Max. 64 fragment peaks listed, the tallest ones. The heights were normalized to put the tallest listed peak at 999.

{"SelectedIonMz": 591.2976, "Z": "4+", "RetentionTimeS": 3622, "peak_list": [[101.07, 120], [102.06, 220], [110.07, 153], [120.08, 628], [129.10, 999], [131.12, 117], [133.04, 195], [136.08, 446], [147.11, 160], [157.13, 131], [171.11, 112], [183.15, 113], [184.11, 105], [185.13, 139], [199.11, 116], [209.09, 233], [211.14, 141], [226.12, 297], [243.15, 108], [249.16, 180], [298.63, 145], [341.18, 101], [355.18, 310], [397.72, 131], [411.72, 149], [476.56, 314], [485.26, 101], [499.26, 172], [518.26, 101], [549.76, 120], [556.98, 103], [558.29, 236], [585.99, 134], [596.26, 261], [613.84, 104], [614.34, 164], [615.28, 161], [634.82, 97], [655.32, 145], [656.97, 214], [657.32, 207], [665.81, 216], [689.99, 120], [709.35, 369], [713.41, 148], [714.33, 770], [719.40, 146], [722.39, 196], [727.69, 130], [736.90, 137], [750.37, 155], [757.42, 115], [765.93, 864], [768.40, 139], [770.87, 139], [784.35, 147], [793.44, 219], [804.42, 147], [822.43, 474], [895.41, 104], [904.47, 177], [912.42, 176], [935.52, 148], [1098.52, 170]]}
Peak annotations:
m/z 147.11: y1
m/z 518.26: y5
m/z 655.32: y6
m/z 784.35: y7
m/z 912.42: y8
m/z 1098.52: y10
m/z 549.76: y10(2+)
m/z 665.81: y12(2+)
m/z 714.33: y13(2+)
m/z 476.56: y13(3+)
m/z 770.87: y14(2+)
m/z 750.37: y20(3+)
m/z 596.26: b5
m/z 298.63: b5(2+)
m/z 709.35: b6
m/z 355.18: b6(2+)
m/z 822.43: b7
m/z 411.72: b7(2+)
m/z 935.52: b8
m/z 129.10: y1-H2O
m/z 804.42: b7-H2O
m/z 101.07: imm(Q)
m/z 102.06: imm(E)
m/z 110.07: imm(H)
m/z 133.04: imm(C(cam))
Proposed sequence: IC[+57.0215]ANHLILPTMSVQEHAGNEK
Chance of being right: 98%
Also possible: -
Mods: carbamidomethylation on C2
Chemical formula: C100H164N30O32S2
Calculated mass: 2361.1569 Da
Precursor error: +1.8 ppm
Share of listed intensity explained: 46%
Observed mass: 2361.161 Da

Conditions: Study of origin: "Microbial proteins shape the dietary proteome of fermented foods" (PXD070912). Experimental condition: material: tempeh; extract: SDS lysate, S-Trap tryptic peptides. The digest was prepared with trypsin. Instrument and fragmentation method: Orbitrap Exploris 480, HCD.